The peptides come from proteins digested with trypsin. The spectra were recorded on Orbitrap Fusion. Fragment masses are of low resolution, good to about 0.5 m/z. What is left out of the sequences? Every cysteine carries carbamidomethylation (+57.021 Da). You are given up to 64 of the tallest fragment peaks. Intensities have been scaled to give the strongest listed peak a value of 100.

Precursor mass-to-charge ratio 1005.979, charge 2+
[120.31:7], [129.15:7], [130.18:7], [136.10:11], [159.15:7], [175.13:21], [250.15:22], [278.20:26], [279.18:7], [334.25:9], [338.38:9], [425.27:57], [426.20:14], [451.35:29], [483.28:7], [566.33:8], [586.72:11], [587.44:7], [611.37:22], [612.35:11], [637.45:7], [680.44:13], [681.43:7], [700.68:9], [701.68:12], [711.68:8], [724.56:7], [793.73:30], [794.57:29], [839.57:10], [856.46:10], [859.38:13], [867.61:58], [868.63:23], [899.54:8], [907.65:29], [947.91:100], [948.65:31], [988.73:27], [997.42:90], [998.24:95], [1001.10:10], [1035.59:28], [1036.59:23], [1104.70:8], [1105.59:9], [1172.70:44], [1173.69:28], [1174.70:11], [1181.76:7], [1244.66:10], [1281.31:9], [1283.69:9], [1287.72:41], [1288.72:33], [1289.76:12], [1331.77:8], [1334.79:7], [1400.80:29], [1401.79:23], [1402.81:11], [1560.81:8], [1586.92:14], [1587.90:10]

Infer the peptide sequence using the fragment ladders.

Precursor: m/z 1005.979; charge: 2+; neutral mass: 2009.943 Da.

y series, read from the C-terminus, starting from water plus a proton (19.018):
y1 175.13: +156.11 = R
y2 338.38: +163.25 = Y
y3 451.35: +112.97 = L/I
y4 566.33: +114.98 = D
y5 680.44: +114.11 = N
y7 907.65: +227.21 = a gap that fits A + R, or K/Q + V, or L/I + N (order open)
y8 1035.59: +127.94 = K/Q
y9 1172.70: +137.11 = H
y10 1287.72: +115.02 = D
y11 1400.80: +113.08 = L/I
y12 1586.92: +186.12 = W
Mass difference, last y ion to MH+: 424.03 = a stretch of undetermined residues

b ladder, read from the N-terminal end, beginning with a proton (1.007):
b2 278.20: +277.19 = a gap that fits N + Y (order open)
b3 425.27: +147.07 = F
b4 611.37: +186.10 = W
b5 724.56: +113.19 = L/I
b6 839.57: +115.01 = D
b8 1104.70: +265.13 = a gap that fits H + K/Q (order open)
b10 1331.77: +227.07 = a gap that fits A + R, or K/Q + V, or L/I + N (order open)
b12 1560.81: +229.04 = a gap that fits D + N, or K/Q + T (order open)
Difference between MH+ less water and the last b ion: 432.13 = a stretch of undetermined residues

Combined: {277.19}FWLDH(K/Q){227.07}NDLYR. These steps give only the mass of each gap. Leu and Ile weigh the same, so both are written L.

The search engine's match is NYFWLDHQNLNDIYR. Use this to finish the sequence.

NY weighs 277.106, for the gap of 277.19.
NL weighs 227.127, for the gap of 227.07.
The peptide's calculated mass is 2009.938 Da.

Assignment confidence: very strong, 99%
Fragment matches: 175.13 -> y1 | 338.38 -> y2 | 451.35 -> y3 | 566.33 -> y4 | 680.44 -> y5 | 907.65 -> y7 | 1035.59 -> y8 | 1172.70 -> y9 | 1287.72 -> y10 | 1400.80 -> y11 | 1586.92 -> y12 | 867.61 -> y13++ | 278.20 -> b2 | 425.27 -> b3 | 611.37 -> b4 | 724.56 -> b5 | 839.57 -> b6 | 1104.70 -> b8 | 1331.77 -> b10 | 1560.81 -> b12 | 250.15 -> a2 | 997.42 -> precursor-H2O++ | 120.31 -> imm(F) | 136.10 -> imm(Y) | 159.15 -> imm(W) | 426.20 -> b3 13C | 612.35 -> b4 13C | 681.43 -> y5 13C | 1036.59 -> y8 13C | 1173.69 -> y9 13C | 1288.72 -> y10 13C | 1401.79 -> y11 13C | 1587.90 -> y12 13C